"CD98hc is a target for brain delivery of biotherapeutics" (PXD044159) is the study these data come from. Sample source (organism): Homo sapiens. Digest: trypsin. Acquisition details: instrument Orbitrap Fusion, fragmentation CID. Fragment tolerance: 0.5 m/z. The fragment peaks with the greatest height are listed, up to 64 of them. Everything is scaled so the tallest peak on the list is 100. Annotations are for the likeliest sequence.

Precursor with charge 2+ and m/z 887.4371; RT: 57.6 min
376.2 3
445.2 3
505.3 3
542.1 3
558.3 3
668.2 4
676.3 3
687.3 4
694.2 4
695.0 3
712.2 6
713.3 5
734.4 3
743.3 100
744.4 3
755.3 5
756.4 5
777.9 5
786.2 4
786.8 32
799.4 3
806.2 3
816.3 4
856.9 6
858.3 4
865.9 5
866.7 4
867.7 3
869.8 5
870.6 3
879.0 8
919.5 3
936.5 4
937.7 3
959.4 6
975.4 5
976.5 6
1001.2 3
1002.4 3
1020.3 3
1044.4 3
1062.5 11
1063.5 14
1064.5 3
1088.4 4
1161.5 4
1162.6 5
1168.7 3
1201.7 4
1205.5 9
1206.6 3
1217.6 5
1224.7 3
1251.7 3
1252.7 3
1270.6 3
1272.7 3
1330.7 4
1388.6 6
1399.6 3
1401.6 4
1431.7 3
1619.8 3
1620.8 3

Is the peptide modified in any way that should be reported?
Modified: yes (a TMT 6/10/11-plex tag on K14).

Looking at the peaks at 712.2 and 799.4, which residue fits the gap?
The two peaks differ by 87.2; this matches serine (S), residue mass 87.0.

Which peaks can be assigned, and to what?
376.2  y1
505.3  y2
668.2  y3
755.3  y4
975.4  y6
1062.5  y7
1161.5  y8
743.3  y11++
786.8  y12++
712.2  b7
799.4  b8
1044.4  y7-H2O
1088.4  b11-H2O

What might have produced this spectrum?
TTSPPEVSGYSYEK(+229.16) (prob. 99%)